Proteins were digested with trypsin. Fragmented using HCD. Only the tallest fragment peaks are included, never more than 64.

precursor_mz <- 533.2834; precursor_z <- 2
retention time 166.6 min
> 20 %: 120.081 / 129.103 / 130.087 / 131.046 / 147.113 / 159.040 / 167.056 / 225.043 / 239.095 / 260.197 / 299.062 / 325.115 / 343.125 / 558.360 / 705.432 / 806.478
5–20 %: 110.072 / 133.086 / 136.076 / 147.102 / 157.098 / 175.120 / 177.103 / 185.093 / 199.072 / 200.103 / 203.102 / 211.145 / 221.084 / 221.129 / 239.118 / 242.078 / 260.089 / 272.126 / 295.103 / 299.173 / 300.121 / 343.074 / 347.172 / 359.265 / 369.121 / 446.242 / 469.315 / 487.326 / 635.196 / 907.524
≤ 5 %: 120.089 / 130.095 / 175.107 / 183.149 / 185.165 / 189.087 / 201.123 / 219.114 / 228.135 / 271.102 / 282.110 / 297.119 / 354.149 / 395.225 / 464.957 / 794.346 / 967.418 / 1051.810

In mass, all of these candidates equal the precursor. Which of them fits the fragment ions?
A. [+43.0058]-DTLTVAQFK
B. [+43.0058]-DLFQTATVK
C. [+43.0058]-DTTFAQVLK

(C)

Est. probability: 0.99
Ion assignments:
120.081,F immonium
129.103,y1-H2O
130.087,y1-NH3
131.046,a1
147.113,y1
159.040,b1
175.107,int TT-CO
185.093,int TT-H2O
200.103,int AQ
203.102,int TT
219.114,int FA
228.135,int QV
242.078,b2-H2O
260.089,b2
260.197,y2
299.173,int AQV
343.125,b3-H2O
347.172,int FAQ
359.265,y3
395.225,y7-NH3++
446.242,int FAQV
469.315,y4-H2O
487.326,y4
558.360,y5
705.432,y6
806.478,y7
907.524,y8